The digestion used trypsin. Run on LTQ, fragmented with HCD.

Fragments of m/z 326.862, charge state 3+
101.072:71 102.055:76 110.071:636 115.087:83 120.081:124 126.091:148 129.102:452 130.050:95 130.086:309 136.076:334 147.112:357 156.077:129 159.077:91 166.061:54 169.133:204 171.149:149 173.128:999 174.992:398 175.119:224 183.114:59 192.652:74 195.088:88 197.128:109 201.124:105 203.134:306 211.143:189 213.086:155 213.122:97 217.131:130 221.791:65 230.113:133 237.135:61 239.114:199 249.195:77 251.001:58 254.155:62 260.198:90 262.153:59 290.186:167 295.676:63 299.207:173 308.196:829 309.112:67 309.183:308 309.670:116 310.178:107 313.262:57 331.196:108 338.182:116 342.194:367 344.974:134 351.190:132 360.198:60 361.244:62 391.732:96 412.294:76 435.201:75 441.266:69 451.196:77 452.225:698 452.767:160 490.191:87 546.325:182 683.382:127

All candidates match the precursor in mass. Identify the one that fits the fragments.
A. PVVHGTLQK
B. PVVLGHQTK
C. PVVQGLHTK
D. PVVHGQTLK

Selected: D, PVVHGQTLK.

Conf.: 99%
Peak labels: 110.07 H immonium, 129.10 y1-H2O, 342.19 y6²⁺, 147.11 y1, 130.09 y1-NH3, 169.13 a2, 546.33 y5, 351.19 b7-H2O²⁺, 217.13 b4²⁺, 683.38 y6, 309.67 b6²⁺, 197.13 b2, 391.73 y7²⁺, 260.20 y2, 101.07 Q immonium, 441.27 y8²⁺, 361.24 y3, 360.20 b7²⁺